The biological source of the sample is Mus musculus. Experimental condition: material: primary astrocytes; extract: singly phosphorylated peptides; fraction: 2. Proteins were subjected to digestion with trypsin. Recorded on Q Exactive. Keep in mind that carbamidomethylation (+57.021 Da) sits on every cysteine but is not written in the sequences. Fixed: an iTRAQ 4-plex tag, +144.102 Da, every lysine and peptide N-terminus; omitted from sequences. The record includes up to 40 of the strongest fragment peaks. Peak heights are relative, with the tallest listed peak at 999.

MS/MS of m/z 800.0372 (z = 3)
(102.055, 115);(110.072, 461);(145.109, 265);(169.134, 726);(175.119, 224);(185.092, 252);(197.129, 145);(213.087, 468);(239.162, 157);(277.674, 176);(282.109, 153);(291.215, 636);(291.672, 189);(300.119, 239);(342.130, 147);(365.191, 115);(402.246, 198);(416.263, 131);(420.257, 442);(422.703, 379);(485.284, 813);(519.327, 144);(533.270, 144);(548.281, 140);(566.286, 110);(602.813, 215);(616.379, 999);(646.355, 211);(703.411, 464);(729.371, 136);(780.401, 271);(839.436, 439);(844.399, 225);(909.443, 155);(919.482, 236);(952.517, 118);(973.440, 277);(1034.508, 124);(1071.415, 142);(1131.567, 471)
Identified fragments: {"291.215": "y1 +K", "420.257": "y2 +E", "519.327": "y3 +V", "616.379": "y4 +P", "703.411": "y5 +S", "919.482": "y7 +SE", "1034.508": "y8 +D", "1131.567": "y9 +P", "566.286": "y9^2+", "416.263": "b3 +ASL", "1071.415": "b8", "402.246": "y2-H2O", "485.284": "b4-H3PO4", "729.371": "b6-H3PO4", "844.399": "b7-H3PO4", "973.440": "b8-H3PO4", "169.134": "PV-CO internal", "185.092": "SP internal", "197.129": "PV internal", "213.087": "PD internal", "282.109": "PDS-H2O internal", "300.119": "PDS internal", "342.130": "DEP internal", "102.055": "imm. E", "145.109": "cleaved tag"}
Likeliest peptide: ASLS[Phospho]PM[Oxidation]DEPVPDSESPVEK
Estimated confidence: 99%
Chemical formula: C93[13C]6H161N22[15N]2O40PS
Mass error: -0.2 ppm
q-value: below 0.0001